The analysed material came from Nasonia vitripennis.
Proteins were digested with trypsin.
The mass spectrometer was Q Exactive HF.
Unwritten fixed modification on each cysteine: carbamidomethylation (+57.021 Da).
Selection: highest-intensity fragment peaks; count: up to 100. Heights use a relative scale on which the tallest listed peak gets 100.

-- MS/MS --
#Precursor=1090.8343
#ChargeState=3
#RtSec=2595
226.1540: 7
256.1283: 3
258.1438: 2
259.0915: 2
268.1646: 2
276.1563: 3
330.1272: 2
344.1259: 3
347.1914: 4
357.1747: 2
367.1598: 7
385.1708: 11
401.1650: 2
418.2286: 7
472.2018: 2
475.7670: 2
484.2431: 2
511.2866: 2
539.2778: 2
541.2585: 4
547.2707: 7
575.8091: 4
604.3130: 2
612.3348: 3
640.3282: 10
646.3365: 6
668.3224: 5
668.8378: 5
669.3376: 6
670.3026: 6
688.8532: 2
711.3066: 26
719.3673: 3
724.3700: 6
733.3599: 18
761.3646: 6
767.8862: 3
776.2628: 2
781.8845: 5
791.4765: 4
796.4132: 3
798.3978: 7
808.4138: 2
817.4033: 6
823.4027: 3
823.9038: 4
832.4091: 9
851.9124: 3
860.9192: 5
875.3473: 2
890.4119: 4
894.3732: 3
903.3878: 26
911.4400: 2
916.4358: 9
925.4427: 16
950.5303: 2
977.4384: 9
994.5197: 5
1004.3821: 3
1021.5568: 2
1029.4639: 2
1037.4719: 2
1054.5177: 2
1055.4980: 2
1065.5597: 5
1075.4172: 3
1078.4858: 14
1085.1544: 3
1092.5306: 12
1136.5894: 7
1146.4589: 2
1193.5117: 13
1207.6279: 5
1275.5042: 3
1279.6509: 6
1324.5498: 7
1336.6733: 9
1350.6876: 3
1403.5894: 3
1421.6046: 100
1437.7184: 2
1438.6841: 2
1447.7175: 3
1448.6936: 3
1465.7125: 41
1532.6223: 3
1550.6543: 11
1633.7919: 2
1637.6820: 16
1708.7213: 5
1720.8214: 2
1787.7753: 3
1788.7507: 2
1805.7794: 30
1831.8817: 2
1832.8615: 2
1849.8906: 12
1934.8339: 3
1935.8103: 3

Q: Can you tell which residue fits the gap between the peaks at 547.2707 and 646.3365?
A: Measured gap 99.0658 versus residue mass 99.0684: a match to valine (V).

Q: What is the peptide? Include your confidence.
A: DAPKEEKPVAAAEEPASEPMDTSEDVEAAEK
Conf.: 0.99
Not ruled out: none found

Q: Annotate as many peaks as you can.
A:
- int PK, 226.1540
- a3, 256.1283
- y2-18, 258.1438
- int EE, 259.0915
- int PVA, 268.1646
- y2, 276.1563
- int AEE, 330.1272
- int PMD, 344.1259
- y3, 347.1914
- int EPAS, 385.1708
- int AAEE, 401.1650
- y4, 418.2286
- int PVAAAE, 539.2778
- b5, 541.2585
- y5, 547.2707
- b12^2+, 604.3130
- int PKEEK, 612.3348
- y6, 646.3365
- b13^2+, 668.8378
- b13^2+ iso1, 669.3376
- b6, 670.3026
- y13^2+, 711.3066
- b14^2+, 733.3599
- y7, 761.3646
- b15^2+, 781.8845
- b7, 798.3978
- b16^2+, 817.4033
- b17-18^2+, 851.9124
- b17^2+, 860.9192
- y8, 890.4119
- y17^2+, 903.3878
- b18-18^2+, 916.4358
- b18^2+, 925.4427
- y9, 977.4384
- b9, 994.5197
- b10, 1065.5597
- y10, 1078.4858
- precursor-17^3+, 1085.1544
- b11, 1136.5894
- y11, 1193.5117
- b12, 1207.6279
- y12, 1324.5498
- b13, 1336.6733
- y13-18, 1403.5894
- y13, 1421.6046
- a14, 1437.7184
- b14-17, 1448.6936
- b14, 1465.7125
- y14, 1550.6543
- b16, 1633.7919
- y15, 1637.6820
- y16, 1708.7213
- b17, 1720.8214
- y17-18, 1787.7753
- y17-17, 1788.7507
- y17, 1805.7794
- b18-18, 1831.8817
- b18-17, 1832.8615
- b18, 1849.8906

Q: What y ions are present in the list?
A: y2, y3, y4, y5, y6, y7, y8, y9, y10, y11, y12, y13, y14, y15, y16 and y17.